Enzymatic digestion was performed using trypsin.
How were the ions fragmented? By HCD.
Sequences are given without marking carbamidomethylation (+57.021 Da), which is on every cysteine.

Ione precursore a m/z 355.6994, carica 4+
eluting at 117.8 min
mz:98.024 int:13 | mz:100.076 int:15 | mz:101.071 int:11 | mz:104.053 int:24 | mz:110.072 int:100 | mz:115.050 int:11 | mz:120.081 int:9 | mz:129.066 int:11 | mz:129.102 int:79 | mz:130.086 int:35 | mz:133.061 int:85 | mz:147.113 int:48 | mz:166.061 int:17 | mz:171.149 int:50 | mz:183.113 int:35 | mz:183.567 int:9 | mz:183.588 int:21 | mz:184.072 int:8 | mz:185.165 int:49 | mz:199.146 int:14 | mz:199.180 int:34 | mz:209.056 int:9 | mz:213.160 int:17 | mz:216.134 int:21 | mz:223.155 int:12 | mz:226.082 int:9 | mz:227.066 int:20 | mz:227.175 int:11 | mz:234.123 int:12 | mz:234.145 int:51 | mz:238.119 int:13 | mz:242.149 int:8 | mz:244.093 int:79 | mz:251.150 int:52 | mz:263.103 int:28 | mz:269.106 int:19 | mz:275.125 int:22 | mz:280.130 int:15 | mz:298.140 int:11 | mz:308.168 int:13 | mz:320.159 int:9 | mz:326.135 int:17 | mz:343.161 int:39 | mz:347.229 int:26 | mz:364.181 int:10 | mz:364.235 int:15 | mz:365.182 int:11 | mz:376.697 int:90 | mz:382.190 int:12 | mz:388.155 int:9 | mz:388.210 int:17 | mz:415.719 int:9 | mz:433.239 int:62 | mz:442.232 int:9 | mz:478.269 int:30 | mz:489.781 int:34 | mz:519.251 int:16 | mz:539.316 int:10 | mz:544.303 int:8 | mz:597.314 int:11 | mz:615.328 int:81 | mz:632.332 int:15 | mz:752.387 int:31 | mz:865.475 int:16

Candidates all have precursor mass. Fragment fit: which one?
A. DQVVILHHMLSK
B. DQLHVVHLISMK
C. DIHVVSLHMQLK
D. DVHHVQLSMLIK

DQVVILHHMLSK, choice A. b and y ion matches: 15 for A, 4 for B, 2 for C and 1 for D.

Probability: 99%
Peak labels: imm. H (110.072) | y6++ (376.697) | y5 (615.328) | y1-H2O (129.102) | b2 (244.093) | y7++ (433.239) | int. LH (251.150) | y2 (234.145) | int. VV-CO (171.149) | int. VI-CO (185.165) | y1 (147.113) | b3 (343.161) | y1-NH3 (130.086) | int. IL-CO (199.180) | y8++ (489.781) | y6 (752.387) | y4 (478.269) | y3 (347.229) | imm. M (104.053) | int. HH (275.125) | y2-H2O (216.134) | b2-NH3 (227.066) | int. HM (269.106) | int. VI (213.160) | int. LHH (388.210) | b3-NH3 (326.135) | y7 (865.475) | int. LHHM (519.251) | int. ILH (364.235) | int. VV (199.146) | y5++ (308.168) | int. LH-CO (223.155) | int. HML (382.190) | imm. Q (101.071) | int. IL (227.175) | y5-H2O (597.314) | y9++ (539.316) | b2-H2O (226.082) | b4 (442.232)